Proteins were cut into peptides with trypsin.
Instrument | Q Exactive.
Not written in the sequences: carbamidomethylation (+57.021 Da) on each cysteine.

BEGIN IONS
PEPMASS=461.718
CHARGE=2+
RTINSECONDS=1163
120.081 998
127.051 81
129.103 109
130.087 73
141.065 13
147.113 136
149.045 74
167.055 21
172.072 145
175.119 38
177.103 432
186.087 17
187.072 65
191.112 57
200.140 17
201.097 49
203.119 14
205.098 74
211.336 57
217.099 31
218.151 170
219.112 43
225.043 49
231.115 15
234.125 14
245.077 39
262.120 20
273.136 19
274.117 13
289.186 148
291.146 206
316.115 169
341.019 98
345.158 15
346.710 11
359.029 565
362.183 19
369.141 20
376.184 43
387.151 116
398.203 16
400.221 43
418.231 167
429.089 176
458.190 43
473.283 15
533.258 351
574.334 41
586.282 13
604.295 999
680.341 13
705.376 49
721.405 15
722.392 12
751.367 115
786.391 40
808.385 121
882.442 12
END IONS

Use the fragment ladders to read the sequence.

The precursor at m/z 461.718 with charge 2+ has a neutral mass of 921.421 Da.

The y ions, taken from the C-terminus, build up from water plus a proton (19.018):
y1 147.113: +128.095 = K
y2 218.151: +71.038 = A
y3 289.186: +71.035 = A
y4 418.231: +129.045 = E
y5 533.258: +115.027 = D
y6 604.295: +71.037 = A
y7 751.367: +147.072 = F
y8 808.385: +57.018 = G
Delta (MH+ - last y): 114.04 = tentatively N, or G + G

What the steps support is [114.04 Da]GFADEAAK; they leave the rest open.

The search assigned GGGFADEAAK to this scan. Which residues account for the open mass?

GG accounts for the 114.04 gap (calc. 114.043).
The peptide's calculated mass is 921.419 Da.

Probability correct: 99%
Assignments: 147.113 y1+; 218.151 y2+; 289.186 y3+; 418.231 y4+; 533.258 y5+; 604.295 y6+; 751.367 y7+; 376.184 y7++; 808.385 y8+; 172.072 b3+; 129.103 y1-H2O+; 130.087 y1-NH3+; 200.140 y2-H2O+; 400.221 y4-H2O+; 586.282 y6-H2O+; 177.103 int. GF-CO; 187.072 int. AD; 205.098 int. GF; 219.112 int. FA; 245.077 int. DE; 262.120 int. GGF; 316.115 int. ADE; 387.151 int. ADEA; 120.081 imm. F